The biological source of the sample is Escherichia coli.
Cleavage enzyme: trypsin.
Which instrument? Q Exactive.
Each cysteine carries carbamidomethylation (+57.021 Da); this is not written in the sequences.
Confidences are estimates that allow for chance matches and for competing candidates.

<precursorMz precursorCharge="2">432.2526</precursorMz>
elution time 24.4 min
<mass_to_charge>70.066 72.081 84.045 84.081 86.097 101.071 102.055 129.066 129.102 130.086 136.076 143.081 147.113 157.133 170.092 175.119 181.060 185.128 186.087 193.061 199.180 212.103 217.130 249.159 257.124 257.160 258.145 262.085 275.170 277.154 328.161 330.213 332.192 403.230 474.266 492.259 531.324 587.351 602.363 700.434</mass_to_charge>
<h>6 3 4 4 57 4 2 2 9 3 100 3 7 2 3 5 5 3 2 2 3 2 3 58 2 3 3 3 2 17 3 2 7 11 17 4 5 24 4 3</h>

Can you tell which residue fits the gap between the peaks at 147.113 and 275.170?
They sit 128.057 apart, and that matches glutamine (Q) (residue mass 128.059).

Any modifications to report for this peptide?
No, none.

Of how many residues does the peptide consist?
Residue count: 8.

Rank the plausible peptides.
YLIAAGQK (0.99)

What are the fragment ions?
147.113: y1; 275.170: y2; 332.192: y3; 403.230: y4; 474.266: y5; 587.351: y6; 700.434: y7; 277.154: b2; 129.102: y1-H2O; 130.086: y1-NH3; 257.160: y2-H2O; 258.145: y2-NH3; 249.159: a2; 129.066: int(AG); 143.081: int(AA); 157.133: int(IA-CO); 185.128: int(IA); 186.087: int(GQ); 257.124: int(AGQ); 328.161: int(AAGQ); 84.045: imm. Q-NH3; 84.081: imm. K-NH3; 86.097: imm. L/I; 101.071: imm. Q; 136.076: imm. Y

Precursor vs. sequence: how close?
Compared with the calculated m/z (432.2529), the error amounts to -0.7 ppm.

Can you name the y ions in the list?
y1, y2, y3, y4, y5, y6 and y7.